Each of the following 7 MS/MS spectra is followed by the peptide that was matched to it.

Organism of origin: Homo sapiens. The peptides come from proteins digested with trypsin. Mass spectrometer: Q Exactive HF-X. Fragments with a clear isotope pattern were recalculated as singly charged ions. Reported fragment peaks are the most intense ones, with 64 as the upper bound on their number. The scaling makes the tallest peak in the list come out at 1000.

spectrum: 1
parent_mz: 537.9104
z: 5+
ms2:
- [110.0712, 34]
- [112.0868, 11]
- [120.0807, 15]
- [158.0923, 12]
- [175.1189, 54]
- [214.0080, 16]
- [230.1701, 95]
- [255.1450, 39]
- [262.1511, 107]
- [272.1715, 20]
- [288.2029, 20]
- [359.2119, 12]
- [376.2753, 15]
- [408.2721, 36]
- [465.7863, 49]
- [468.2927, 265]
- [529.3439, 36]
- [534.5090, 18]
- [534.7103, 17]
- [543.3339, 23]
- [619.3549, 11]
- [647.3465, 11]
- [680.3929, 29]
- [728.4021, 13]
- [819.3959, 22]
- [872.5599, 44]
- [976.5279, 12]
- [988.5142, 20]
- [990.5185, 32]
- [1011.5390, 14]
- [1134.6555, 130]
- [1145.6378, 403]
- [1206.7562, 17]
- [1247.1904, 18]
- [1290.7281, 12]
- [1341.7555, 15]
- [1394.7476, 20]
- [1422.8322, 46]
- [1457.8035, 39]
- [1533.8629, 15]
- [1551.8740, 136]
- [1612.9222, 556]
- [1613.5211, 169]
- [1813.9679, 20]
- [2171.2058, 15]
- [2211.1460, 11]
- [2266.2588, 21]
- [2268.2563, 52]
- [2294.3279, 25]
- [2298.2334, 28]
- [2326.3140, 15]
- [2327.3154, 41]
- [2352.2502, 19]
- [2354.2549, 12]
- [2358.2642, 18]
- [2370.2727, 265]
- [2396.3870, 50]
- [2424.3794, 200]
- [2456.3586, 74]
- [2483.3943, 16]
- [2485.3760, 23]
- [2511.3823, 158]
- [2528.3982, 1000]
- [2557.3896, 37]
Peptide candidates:
- [TMT6plex]-EGVK[TMT6plex]FDESEK[TMT6plex]TK[TMT6plex]ESR, 99%
Modifications: a TMT 6/10/11-plex tag on the N-terminus, a TMT 6/10/11-plex tag on K4, a TMT 6/10/11-plex tag on K10 and a TMT 6/10/11-plex tag on K12
Elemental formula: C106[13C]16H201N25[15N]4O37
Precursor mass error: -0.0 ppm
Backbone bonds with an ion: 7 of 14
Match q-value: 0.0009
Residues the ladder does not order: G2-K4, F5-D6, S8-E9, K10-E13
Fragment annotation: 175.1189 is y1 | 262.1511 is y2 | 1206.7562 is y6 | 1422.8322 is y8 | 1551.8740 is y9 | 1813.9679 is y11 | 2327.3154 is y14 | 359.2119 is b1 | 872.5599 is b4 | 1134.6555 is b6 | 2424.3794 is b13 | 158.0923 is y1-NH3 | 1533.8629 is y9-H2O | 2396.3870 is a13 | 534.5090 is p-NH3⁵⁺ | 112.0868 is R-NH3 immonium | 120.0807 is F immonium | 230.1701 is tag ion | 534.7103 is p-NH3⁵⁺+i

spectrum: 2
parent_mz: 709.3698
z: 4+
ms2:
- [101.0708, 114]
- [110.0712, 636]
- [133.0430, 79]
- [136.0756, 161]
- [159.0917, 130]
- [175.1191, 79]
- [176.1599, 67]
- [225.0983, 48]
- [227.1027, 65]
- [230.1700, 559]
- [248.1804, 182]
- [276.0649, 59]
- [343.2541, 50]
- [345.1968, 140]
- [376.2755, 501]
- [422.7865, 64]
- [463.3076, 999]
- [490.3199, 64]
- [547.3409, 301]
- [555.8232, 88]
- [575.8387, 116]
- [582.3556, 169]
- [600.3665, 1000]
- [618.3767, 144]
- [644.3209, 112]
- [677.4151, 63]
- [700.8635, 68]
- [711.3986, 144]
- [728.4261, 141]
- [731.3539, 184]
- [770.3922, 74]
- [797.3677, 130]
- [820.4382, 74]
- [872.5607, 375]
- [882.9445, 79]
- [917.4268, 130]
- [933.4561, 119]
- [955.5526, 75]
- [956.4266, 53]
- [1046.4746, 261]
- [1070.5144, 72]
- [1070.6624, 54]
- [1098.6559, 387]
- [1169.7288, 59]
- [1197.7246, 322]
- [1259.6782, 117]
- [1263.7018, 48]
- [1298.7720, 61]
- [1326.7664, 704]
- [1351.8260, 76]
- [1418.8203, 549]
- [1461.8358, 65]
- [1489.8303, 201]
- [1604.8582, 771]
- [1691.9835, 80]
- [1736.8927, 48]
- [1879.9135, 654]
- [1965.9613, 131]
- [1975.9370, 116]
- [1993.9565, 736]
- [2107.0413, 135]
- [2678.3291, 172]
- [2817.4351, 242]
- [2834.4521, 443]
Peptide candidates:
- [TMT6plex]-DIGK[TMT6plex]PEVEYDC[Carbamidomethyl]DNLQHSK[TMT6plex], 99%
Modifications: a TMT 6/10/11-plex tag on the N-terminus, a TMT 6/10/11-plex tag on K4, carbamidomethylation on C11 and a TMT 6/10/11-plex tag on K18
Elemental formula: C114[13C]12H199N28[15N]3O40S
Precursor mass error: -0.8 ppm
Backbone bonds with an ion: 14 of 17
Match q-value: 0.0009
Residues the ladder does not order: I2-K4, P5-E6
Fragment annotation: 376.2755 is y1 | 463.3076 is y2 | 600.3665 is y3 | 728.4261 is y4 | 955.5526 is y6 | 345.1968 is b1 | 872.5607 is b4 | 1098.6559 is b6 | 1197.7246 is b7 | 1326.7664 is b8 | 1489.8303 is b9 | 1604.8582 is b10 | 882.9445 is b11²⁺ | 1879.9135 is b12 | 1993.9565 is b13 | 2107.0413 is b14 | 582.3556 is y3-H2O | 711.3986 is y4-NH3 | 1975.9370 is b13-H2O | 1070.6624 is a6 | 1169.7288 is a7 | 1298.7720 is a8 | 1461.8358 is a9 | 1965.9613 is a13 | 2834.4521 is p | 225.0983 is internal HS | 227.1027 is internal PE | 276.0649 is internal DC[Carbamidomethyl] | 101.0708 is Q immonium | 110.0712 is H immonium | 133.0430 is C(cam) immonium | 136.0756 is Y immonium | 230.1700 is tag ion

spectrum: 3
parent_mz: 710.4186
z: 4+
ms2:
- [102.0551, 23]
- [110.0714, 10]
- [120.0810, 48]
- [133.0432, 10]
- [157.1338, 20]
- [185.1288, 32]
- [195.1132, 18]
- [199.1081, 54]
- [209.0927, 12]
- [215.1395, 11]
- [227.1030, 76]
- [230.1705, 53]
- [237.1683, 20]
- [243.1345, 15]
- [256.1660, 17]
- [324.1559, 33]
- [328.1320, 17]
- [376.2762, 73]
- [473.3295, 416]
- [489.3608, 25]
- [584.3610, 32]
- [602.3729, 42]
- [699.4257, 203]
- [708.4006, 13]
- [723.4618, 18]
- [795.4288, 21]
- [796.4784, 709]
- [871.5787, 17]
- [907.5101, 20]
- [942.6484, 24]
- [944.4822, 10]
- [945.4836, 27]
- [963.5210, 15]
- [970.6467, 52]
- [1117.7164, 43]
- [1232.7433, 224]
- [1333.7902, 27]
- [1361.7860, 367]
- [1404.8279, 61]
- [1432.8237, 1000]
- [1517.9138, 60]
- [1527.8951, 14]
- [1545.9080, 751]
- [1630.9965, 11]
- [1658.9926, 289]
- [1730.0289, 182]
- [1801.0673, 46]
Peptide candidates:
- [TMT6plex]-GLK[TMT6plex]NVFDEAILAALEPPEPK[TMT6plex], 99%
Modifications: a TMT 6/10/11-plex tag on the N-terminus, a TMT 6/10/11-plex tag on K3 and a TMT 6/10/11-plex tag on K20
Elemental formula: C123[13C]12H219N26[15N]3O36
Precursor mass error: -2.0 ppm
Backbone bonds with an ion: 15 of 19
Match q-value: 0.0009
Residues the ladder does not order: G1-N4, L14-E15
Fragment annotation: 376.2762 is y1 | 473.3295 is y2 | 237.1683 is y2²⁺ | 602.3729 is y3 | 699.4257 is y4 | 796.4784 is y5 | 871.5787 is b4 | 970.6467 is b5 | 1117.7164 is b6 | 1232.7433 is b7 | 1361.7860 is b8 | 1432.8237 is b9 | 1545.9080 is b10 | 1658.9926 is b11 | 1730.0289 is b12 | 1801.0673 is b13 | 584.3610 is y3-H2O | 907.5101 is y6-H2O | 708.4006 is b9-NH3²⁺ | 1527.8951 is b10-H2O | 942.6484 is a5 | 1333.7902 is a8 | 1404.8279 is a9 | 1517.9138 is a10 | 1630.9965 is a11 | 157.1338 is internal AI-CO | 185.1288 is internal AI | 195.1132 is internal PP | 199.1081 is internal EP-CO | 209.0927 is internal EP-H2O | 215.1395 is internal LE-CO | 227.1030 is internal EP | 243.1345 is internal LE | 256.1660 is internal LAA | 324.1559 is internal EPP | 102.0551 is E immonium | 120.0810 is F immonium | 230.1705 is tag ion

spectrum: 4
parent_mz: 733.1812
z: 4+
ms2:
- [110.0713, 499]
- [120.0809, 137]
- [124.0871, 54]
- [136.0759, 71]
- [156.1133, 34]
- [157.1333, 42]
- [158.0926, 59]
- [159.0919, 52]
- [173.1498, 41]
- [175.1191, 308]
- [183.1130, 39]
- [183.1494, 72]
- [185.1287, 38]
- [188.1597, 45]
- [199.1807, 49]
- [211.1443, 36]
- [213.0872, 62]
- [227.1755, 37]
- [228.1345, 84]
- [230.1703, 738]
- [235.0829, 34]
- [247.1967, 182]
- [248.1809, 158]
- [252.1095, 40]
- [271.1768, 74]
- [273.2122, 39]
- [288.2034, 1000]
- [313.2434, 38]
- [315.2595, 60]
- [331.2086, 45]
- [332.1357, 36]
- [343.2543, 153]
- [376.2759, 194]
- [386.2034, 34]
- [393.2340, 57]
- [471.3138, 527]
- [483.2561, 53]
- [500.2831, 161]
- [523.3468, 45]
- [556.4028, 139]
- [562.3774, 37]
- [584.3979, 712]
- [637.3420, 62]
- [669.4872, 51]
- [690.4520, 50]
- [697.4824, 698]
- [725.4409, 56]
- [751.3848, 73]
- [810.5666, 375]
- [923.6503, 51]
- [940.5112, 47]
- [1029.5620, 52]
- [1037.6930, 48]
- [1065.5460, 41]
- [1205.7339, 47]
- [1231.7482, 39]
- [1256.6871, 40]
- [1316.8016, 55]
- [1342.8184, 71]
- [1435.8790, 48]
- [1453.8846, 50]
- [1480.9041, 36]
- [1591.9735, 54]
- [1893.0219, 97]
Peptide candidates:
- [TMT6plex]-LQLLLLNPLK[TMT6plex]EMSNINHPDIR, 99%
Modifications: a TMT 6/10/11-plex tag on the N-terminus and a TMT 6/10/11-plex tag on K10
Elemental formula: C126[13C]8H227N33[15N]2O35S
Precursor mass error: -1.1 ppm
Backbone bonds with an ion: 13 of 20
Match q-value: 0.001
Residues the ladder does not order: P8-M12, S13-I15, P18-D19
Fragment annotation: 175.1191 is y1 | 288.2034 is y2 | 500.2831 is y4 | 637.3420 is y5 | 751.3848 is y6 | 1065.5460 is y9 | 1893.0219 is y14 | 343.2543 is b1 | 471.3138 is b2 | 584.3979 is b3 | 697.4824 is b4 | 810.5666 is b5 | 923.6503 is b6 | 1037.6930 is b7 | 158.0926 is y1-NH3 | 271.1768 is y2-NH3 | 386.2034 is y3-NH3 | 483.2561 is y4-NH3 | 315.2595 is a1 | 556.4028 is a3 | 669.4872 is a4 | 183.1494 is internal PL-CO | 199.1807 is internal LL-CO | 211.1443 is internal PL | 213.0872 is internal PD | 227.1755 is internal LL | 228.1345 is internal LN | 252.1095 is internal NH | 110.0713 is H immonium | 230.1703 is tag ion

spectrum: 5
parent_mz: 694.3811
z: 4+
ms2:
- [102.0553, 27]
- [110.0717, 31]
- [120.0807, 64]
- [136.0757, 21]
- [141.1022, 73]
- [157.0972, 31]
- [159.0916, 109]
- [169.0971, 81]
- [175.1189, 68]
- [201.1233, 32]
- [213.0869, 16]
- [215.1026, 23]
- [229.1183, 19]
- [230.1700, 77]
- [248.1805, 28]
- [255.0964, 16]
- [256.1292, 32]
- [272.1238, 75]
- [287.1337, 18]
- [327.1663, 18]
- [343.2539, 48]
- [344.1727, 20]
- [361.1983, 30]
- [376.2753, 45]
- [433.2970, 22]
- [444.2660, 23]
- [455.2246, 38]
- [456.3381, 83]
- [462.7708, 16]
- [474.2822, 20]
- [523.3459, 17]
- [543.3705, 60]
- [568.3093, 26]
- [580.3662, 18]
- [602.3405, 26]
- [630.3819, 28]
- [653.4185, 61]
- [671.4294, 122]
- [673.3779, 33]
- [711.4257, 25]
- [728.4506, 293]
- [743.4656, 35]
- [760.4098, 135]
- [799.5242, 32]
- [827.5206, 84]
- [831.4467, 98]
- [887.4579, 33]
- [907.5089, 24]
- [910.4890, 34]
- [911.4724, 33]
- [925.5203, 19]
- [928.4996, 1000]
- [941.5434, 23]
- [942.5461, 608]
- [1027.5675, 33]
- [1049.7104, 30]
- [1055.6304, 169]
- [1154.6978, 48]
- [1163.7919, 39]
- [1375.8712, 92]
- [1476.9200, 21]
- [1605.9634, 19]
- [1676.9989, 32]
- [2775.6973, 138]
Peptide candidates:
- [Acetyl]-TEWETAAPAVAETPDIK[TMT6plex]LFGK[TMT6plex], 90%
Modifications: acetylation on the N-terminus, a TMT 6/10/11-plex tag on K17 and a TMT 6/10/11-plex tag on K21
Elemental formula: C122[13C]8H202N26[15N]2O38
Precursor mass error: +0.3 ppm
Backbone bonds with an ion: 8 of 20
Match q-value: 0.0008
Residues the ladder does not order: T1-V10, P14-D15, I16-L18
Fragment annotation: 376.2753 is y1 | 433.2970 is y2 | 580.3662 is y3 | 1163.7919 is y6 | 1375.8712 is y8 | 1476.9200 is y9 | 1605.9634 is y10 | 1676.9989 is y11 | 255.0964 is b2-H2O | 102.0553 is E immonium | 120.0807 is F immonium | 159.0916 is W immonium | 230.1700 is tag ion

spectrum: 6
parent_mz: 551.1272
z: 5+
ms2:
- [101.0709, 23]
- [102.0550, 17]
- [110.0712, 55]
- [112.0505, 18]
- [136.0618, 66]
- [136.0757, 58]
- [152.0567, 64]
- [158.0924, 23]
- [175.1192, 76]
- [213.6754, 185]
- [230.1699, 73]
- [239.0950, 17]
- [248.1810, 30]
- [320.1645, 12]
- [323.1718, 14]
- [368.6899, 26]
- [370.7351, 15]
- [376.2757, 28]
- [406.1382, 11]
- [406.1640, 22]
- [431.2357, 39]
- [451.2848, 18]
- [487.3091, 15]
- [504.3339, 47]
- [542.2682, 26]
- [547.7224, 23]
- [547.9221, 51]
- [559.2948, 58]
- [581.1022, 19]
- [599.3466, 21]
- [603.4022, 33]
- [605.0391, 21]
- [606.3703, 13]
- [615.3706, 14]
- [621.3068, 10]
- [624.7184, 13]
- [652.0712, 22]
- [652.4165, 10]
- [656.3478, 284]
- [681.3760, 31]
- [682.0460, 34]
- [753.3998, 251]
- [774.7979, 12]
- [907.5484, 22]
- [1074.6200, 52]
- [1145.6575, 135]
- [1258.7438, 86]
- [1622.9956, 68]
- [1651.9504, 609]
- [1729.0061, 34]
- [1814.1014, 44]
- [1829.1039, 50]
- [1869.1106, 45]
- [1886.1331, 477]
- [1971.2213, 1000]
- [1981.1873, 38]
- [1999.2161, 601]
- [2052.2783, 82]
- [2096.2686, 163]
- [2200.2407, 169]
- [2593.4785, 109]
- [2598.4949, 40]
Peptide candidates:
- [TMT6plex]-IK[TMT6plex]ERVEEK[TMT6plex]EGIPPQQQR, 90%
Modifications: a TMT 6/10/11-plex tag on the N-terminus, a TMT 6/10/11-plex tag on K2 and a TMT 6/10/11-plex tag on K8
Elemental formula: C112[13C]12H210N31[15N]3O35
Precursor mass error: -0.6 ppm
Backbone bonds with an ion: 7 of 16
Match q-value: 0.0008
Residues the ladder does not order: I1-E9
Fragment annotation: 175.1192 is y1 | 431.2357 is y3 | 559.2948 is y4 | 656.3478 is y5 | 753.3998 is y6 | 1829.1039 is b9 | 1886.1331 is b10 | 1999.2161 is b11 | 2096.2686 is b12 | 158.0924 is y1-NH3 | 542.2682 is y4-NH3 | 320.1645 is y5-NH3²⁺ | 368.6899 is y6-NH3²⁺ | 1869.1106 is b10-NH3 | 1971.2213 is a11 | 547.7224 is p-NH3⁵⁺ | 323.1718 is internal PPQ | 101.0709 is Q immonium | 102.0550 is E immonium | 230.1699 is tag ion | 547.9221 is p-NH3⁵⁺+i

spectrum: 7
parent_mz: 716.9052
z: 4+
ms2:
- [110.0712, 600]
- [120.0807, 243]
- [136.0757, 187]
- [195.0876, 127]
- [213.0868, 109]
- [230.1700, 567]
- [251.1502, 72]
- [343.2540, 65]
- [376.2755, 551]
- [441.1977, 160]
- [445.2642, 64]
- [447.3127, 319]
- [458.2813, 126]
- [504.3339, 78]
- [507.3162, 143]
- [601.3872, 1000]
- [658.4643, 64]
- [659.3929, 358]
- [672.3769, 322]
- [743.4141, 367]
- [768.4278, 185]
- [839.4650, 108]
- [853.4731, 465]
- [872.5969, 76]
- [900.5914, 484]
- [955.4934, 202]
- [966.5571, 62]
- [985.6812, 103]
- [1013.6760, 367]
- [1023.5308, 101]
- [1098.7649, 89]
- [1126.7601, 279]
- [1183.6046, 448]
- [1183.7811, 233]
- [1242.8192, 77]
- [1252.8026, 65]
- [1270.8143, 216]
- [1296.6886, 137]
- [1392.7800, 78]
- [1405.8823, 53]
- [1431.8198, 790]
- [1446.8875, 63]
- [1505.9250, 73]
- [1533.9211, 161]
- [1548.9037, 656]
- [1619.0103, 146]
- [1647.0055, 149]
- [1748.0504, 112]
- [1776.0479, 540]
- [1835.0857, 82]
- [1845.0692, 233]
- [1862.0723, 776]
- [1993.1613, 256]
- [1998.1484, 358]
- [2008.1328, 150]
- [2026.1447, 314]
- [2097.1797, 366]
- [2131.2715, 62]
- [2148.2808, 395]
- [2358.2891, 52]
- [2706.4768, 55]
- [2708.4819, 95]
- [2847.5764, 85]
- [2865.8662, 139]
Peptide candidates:
- [TMT6plex]-DK[TMT6plex]VSSK[TMT6plex]NSLESYAFNMK[TMT6plex], 99%
Modifications: a TMT 6/10/11-plex tag on the N-terminus, a TMT 6/10/11-plex tag on K2, a TMT 6/10/11-plex tag on K6 and a TMT 6/10/11-plex tag on K17
Elemental formula: C116[13C]16H214N26[15N]4O37S
Precursor mass error: -0.3 ppm
Backbone bonds with an ion: 8 of 16
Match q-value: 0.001
Residues the ladder does not order: D1-N7, S11-Y12, F14-N15
Fragment annotation: 376.2755 is y1 | 507.3162 is y2 | 768.4278 is y4 | 839.4650 is y5 | 1446.8875 is b7 | 1533.9211 is b8 | 1647.0055 is b9 | 1776.0479 is b10 | 2026.1447 is b12 | 2097.1797 is b13 | 2358.2891 is b15 | 1023.5308 is y14-H2O²⁺ | 1845.0692 is b11-H2O | 2008.1328 is b12-H2O | 1505.9250 is a8 | 1619.0103 is a9 | 1748.0504 is a10 | 1998.1484 is a12 | 120.0807 is F immonium | 136.0757 is Y immonium | 230.1700 is tag ion